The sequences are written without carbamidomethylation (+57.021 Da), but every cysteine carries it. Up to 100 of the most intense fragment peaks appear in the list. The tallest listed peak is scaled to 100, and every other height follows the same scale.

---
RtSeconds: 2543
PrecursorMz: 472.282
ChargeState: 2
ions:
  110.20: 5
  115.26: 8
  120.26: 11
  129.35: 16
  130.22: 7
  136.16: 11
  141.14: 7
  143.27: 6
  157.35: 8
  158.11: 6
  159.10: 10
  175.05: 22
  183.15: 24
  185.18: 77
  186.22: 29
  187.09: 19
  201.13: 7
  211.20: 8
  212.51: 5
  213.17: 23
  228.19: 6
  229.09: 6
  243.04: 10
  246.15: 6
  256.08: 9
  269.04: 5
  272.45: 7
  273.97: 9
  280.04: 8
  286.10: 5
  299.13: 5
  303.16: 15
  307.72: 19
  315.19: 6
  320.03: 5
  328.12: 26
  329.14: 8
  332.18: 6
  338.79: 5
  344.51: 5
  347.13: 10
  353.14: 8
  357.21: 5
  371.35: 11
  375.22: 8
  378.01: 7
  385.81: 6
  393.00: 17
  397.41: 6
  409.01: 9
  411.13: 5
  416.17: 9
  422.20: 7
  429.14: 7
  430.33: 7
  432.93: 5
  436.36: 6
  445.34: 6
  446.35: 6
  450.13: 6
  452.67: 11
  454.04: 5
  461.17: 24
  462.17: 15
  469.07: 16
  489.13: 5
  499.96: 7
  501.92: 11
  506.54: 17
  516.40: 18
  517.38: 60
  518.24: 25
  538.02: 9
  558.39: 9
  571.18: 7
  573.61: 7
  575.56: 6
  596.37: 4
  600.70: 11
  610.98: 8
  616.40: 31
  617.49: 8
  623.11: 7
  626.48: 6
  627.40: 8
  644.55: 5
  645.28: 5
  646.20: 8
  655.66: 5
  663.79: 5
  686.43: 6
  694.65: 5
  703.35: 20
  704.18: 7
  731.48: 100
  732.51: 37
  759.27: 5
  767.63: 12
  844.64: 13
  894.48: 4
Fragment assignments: y(1) = 175.05, y(2) = 303.16, y(3) = 416.17, y(4) = 517.38, y(5) = 616.40, y(6) = 731.48, y(7) = 844.64, b(2) = 213.17, b(3) = 328.12, a(2) = 185.18, y(4) isotope = 518.24, y(5) isotope = 617.49, y(6) isotope = 732.51
Proposed peptide: VLDVTIQR, 0.99
Formula: C41H74N12O13
Calculated mass: 942.5498 Da
Matched intensity: 37%
Species: Methylorubrum extorquens
Precursor neutral mass: 942.549 Da
Order not shown by the fragments: none

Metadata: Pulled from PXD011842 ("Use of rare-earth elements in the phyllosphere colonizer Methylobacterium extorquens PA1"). Taxon: Methylorubrum extorquens PA1. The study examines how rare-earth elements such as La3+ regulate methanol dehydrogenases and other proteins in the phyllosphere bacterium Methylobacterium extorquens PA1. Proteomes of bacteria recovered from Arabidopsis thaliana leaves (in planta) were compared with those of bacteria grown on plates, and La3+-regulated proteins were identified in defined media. Conditions of this sample: strain: PA1; material: bacterial cells. Protein digestion was performed with trypsin. Spectra from Orbitrap Fusion, fragmentation method HCD. Expect fragment mass errors of up to 0.5 m/z.